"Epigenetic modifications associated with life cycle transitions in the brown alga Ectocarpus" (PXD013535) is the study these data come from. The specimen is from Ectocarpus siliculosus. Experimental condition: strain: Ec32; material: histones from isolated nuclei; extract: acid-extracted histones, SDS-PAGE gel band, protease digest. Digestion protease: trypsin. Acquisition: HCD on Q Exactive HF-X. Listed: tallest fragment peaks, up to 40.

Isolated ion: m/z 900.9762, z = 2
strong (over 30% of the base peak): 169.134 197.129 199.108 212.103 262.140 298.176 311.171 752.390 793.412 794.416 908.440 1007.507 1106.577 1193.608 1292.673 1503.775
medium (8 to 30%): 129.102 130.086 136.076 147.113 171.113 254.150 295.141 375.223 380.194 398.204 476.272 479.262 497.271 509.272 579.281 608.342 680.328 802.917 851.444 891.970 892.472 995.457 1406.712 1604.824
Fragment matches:
  147.113 y1
  262.140 y2
  375.223 y3
  476.272 y4
  579.281 y5
  680.328 y6
  793.412 y7
  908.440 y8
  1007.507 y9
  1106.577 y10
  1193.608 y11
  1292.673 y12
  1406.712 y13
  1503.775 y14
  752.390 y14(2+)
  1604.824 y15
  802.917 y15(2+)
  851.444 y16(2+)
  197.129 b2
  298.176 b3
  509.272 b5
  608.342 b6
  129.102 y1-H2O
  130.086 y1-NH3
  169.134 a2
  891.970 precursor-H2O(2+)
  171.113 int PT-CO
  199.108 int PT
  212.103 int PN
  311.171 int PNV
  398.204 int PNVS
  497.271 int PNVSV
  892.472 precursor-H2O(2+) iso1
Assignment: VPTPNVSVVDLTCTLDK 0.99
PTMs: none | Elemental formula: C78H133N19O27S | Error: +2.2 ppm | Intensity explained: 90% | From protein: Glyceraldehyde-3-phosphate dehydrogenase (GAP, D7FSU9) | Position in protein: 277-293 | Taxon: Ectocarpus siliculosus | Neutral mass: 1799.938 Da | Order not shown by the fragments: none